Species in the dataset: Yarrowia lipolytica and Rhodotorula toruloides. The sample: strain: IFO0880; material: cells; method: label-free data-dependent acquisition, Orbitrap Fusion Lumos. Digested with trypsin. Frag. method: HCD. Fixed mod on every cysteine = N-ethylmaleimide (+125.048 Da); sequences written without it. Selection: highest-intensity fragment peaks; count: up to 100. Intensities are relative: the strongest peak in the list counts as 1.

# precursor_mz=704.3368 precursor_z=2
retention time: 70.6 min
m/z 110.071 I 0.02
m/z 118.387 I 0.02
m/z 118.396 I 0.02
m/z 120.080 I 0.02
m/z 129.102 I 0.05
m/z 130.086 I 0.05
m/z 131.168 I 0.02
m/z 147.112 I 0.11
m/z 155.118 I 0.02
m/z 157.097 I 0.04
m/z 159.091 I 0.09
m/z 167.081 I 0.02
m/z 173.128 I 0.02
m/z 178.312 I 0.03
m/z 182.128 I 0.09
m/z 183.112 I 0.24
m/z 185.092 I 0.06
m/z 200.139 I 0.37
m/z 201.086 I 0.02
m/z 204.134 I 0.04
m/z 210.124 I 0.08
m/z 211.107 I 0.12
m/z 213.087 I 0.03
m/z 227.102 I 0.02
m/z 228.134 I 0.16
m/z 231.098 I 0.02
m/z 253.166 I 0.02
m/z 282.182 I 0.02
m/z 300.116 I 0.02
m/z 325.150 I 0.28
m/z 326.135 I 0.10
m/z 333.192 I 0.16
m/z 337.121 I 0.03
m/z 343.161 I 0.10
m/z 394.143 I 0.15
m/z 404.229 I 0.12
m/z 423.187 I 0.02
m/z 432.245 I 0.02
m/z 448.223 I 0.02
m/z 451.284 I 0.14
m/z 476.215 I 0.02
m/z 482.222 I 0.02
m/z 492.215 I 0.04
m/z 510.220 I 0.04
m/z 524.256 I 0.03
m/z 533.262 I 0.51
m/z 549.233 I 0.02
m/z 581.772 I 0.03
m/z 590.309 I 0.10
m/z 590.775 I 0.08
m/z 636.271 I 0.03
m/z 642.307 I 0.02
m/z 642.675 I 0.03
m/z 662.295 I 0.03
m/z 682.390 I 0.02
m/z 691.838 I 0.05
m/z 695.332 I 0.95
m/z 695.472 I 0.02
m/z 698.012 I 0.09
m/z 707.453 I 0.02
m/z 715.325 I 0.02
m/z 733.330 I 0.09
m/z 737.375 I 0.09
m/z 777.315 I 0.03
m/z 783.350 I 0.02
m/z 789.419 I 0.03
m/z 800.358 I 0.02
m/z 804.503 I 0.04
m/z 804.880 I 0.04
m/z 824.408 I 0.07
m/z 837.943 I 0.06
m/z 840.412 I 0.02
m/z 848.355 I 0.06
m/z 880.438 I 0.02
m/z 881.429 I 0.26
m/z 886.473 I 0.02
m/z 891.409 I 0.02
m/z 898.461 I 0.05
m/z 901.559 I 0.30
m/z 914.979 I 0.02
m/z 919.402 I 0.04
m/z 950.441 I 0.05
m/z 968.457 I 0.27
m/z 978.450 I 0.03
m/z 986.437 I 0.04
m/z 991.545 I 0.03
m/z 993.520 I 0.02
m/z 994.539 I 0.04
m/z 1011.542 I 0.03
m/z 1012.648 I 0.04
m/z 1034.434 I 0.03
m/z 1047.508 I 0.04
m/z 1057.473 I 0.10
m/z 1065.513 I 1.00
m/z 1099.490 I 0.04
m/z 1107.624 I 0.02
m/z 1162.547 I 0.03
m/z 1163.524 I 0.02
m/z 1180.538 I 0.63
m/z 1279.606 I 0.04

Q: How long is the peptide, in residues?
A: It contains 12 residues.

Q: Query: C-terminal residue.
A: Lysine [K].

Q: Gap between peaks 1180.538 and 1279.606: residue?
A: Observed difference: 99.068. Matching residue: valine (V). Residue mass: 99.068.

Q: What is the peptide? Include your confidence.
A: QVDPSGSFWAWK (0.99)

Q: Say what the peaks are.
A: 147.11 = y1 | 333.19 = y2 | 404.23 = y3 | 590.31 = y4 | 737.38 = y5 | 824.41 = y6 | 881.43 = y7 | 968.46 = y8 | 1065.51 = y9 | 533.26 = y9++ | 1180.54 = y10 | 590.78 = y10++ | 1279.61 = y11 | 228.13 = b2 | 343.16 = b3 | 129.10 = y1-H2O | 130.09 = y1-NH3 | 950.44 = y8-H2O | 476.22 = y8-NH3++ | 1047.51 = y9-H2O | 524.26 = y9-H2O++ | 1163.52 = y10-NH3 | 581.77 = y10-H2O++ | 210.12 = b2-H2O | 211.11 = b2-NH3 | 325.15 = b3-H2O | 326.14 = b3-NH3 | 423.19 = b4-NH3 | 510.22 = b5-NH3 | 800.36 = b8-H2O | 986.44 = b9-H2O | 1057.47 = b10-H2O | 200.14 = a2 | 695.33 = precursor-H2O++ | 157.10 = int. PS-CO | 167.08 = int. PS-H2O | 185.09 = int. PS | 213.09 = int. DP | 300.12 = int. DPS | 662.30 = int. PSGSFW | 120.08 = F immonium | 159.09 = W immonium

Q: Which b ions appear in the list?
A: b2 and b3.